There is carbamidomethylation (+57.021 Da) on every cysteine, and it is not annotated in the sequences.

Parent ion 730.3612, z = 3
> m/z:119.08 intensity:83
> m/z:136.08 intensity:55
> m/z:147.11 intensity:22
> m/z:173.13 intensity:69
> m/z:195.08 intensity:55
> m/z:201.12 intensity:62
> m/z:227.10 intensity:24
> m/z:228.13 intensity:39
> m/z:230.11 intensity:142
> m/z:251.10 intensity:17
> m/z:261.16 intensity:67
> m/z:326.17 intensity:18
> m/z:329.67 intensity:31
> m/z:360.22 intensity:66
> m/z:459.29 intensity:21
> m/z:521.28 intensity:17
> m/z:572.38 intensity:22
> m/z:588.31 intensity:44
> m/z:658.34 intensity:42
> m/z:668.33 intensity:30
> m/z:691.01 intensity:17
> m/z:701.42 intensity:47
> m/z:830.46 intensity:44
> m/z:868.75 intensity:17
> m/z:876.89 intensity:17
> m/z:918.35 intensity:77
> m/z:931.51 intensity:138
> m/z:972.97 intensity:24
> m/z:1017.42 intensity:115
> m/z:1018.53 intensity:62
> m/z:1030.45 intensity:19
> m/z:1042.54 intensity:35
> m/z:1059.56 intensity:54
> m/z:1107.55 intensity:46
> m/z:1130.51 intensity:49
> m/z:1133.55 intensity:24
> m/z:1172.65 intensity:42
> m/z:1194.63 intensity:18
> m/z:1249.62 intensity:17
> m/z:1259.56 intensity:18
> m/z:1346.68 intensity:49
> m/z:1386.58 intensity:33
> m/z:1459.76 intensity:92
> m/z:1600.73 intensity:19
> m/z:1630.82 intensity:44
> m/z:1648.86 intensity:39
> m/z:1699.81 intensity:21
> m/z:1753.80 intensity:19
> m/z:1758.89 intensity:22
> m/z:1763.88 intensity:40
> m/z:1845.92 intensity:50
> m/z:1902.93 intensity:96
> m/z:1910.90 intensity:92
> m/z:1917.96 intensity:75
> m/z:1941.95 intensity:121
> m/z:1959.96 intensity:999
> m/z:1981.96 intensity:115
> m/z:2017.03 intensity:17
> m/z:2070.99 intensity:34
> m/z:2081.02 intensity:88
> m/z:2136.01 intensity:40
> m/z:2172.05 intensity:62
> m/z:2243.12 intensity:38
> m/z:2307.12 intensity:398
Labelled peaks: no ion series assigned
Sequence: no reliable match

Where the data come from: Sample from Homo sapiens. Sample conditions: strain: Jurkat T cells with Raji B cells; material: cell lysate; extract: Strep-Tactin affinity purification of PD-1 complexes. Digest: trypsin. Measurements were performed with Orbitrap Fusion Lumos as the instrument. Fragment m/z values are singly charged equivalents where a charge could be assigned, and as recorded otherwise.